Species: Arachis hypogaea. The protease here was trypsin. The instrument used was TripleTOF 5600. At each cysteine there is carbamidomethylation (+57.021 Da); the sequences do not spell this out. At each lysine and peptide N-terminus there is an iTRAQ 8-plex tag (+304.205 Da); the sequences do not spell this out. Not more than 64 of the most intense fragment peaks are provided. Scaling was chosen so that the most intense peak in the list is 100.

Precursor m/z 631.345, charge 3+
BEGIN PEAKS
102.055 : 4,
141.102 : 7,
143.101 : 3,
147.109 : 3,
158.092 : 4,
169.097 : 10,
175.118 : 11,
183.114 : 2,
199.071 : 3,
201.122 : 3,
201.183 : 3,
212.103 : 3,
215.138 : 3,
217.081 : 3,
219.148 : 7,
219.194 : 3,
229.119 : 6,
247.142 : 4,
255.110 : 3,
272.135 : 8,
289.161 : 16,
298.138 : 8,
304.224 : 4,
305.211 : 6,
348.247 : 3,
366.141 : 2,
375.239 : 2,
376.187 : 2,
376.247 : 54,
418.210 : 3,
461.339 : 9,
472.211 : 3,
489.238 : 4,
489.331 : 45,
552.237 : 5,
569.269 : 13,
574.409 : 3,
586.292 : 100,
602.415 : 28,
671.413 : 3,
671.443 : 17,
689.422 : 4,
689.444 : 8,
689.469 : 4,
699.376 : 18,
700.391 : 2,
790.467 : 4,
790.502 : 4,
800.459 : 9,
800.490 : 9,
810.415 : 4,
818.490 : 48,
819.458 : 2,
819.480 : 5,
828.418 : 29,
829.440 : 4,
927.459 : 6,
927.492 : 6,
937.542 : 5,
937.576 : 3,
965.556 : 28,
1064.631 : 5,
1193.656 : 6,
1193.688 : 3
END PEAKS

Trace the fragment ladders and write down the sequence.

For precursor m/z 631.345 and charge 3+: neutral mass 1891.013 Da.

y ions: C-terminus first, starting mass water plus a proton (19.018):
y1 175.118: +156.100 = R
y2 289.161: +114.043 = N
y3 418.210: +129.049 = E
y4 489.238: +71.028 = A
y5 586.292: +97.054 = P
y6 699.376: +113.084 = L/I
y7 828.418: +129.042 = E
y8 927.492: +99.074 = V
Taking the last y ion from MH+ leaves 964.53 = a stretch that the mass alone does not identify

b ions, from the N-terminus, starting at a proton (1.007):
b1 376.247: +375.240 = A with the terminal +304.21
b2 489.331: +113.084 = L/I
b3 602.415: +113.084 = L/I
b4 689.444: +87.029 = S
b5 818.490: +129.046 = E
b6 965.556: +147.066 = F
b7 1064.631: +99.075 = V
b8 1193.656: +129.025 = E

Peptide match ALLSEFVEIPAENR; calc. mass 1891.036 Da. Caveat: nothing in these steps tells L from I.

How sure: 0.99
Fragment ions: 175.118 y1, 289.161 y2, 418.210 y3, 489.238 y4, 586.292 y5, 699.376 y6, 828.418 y7, 927.492 y8, 376.247 b1, 489.331 b2, 602.415 b3, 689.444 b4, 818.490 b5, 965.556 b6, 1064.631 b7, 1193.656 b8, 158.092 y1-NH3, 272.135 y2-NH3, 472.211 y4-NH3, 569.269 y5-NH3, 810.415 y7-H2O, 671.443 b4-H2O, 800.490 b5-H2O, 461.339 a2, 141.102 internal PA-CO, 169.097 internal PA, 183.114 internal LS-H2O, 199.071 internal SE-H2O, 201.122 internal LS, 217.081 internal SE, 219.148 internal FV-CO, 229.119 internal VE, 247.142 internal FV, 298.138 internal PAE, 376.187 internal EFV, 102.055 imm. E, 305.211 whole tag